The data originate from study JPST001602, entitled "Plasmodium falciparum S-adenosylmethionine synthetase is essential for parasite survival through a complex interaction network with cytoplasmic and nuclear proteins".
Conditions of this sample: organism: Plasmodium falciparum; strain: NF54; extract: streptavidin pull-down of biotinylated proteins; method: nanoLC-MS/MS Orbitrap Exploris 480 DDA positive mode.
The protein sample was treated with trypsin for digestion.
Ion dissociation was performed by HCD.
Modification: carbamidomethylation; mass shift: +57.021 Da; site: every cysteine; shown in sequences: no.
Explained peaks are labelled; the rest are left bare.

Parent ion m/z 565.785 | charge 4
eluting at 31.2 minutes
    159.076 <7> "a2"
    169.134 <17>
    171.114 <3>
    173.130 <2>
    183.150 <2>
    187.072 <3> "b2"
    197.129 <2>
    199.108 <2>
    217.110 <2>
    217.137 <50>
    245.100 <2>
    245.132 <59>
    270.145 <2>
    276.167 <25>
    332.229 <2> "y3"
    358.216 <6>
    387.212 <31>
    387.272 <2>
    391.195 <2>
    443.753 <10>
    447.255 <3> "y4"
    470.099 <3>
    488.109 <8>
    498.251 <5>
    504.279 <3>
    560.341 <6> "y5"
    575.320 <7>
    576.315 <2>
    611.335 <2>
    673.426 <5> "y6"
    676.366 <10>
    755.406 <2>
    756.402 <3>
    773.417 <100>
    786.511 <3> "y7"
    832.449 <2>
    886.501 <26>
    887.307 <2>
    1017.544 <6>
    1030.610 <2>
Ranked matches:
1. DATNEHAYESLNELILDGKK [90%]
Chemical formula: C97H154N26O36
Cleavages seen: 6 of 19
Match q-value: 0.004
Order not fixed by the main ion series: D1-A2, T3-E13, G18-K20
Probably mixed in: IMLPTAIDTR (2+), giving b2 at 245.132 | y2 at 276.167 | b3 at 358.216 | y3 at 391.195 | y4 at 504.279 | y5 at 575.320 | y6 at 676.366 | y7 at 773.417 | y8 at 886.501 | y9 at 1017.544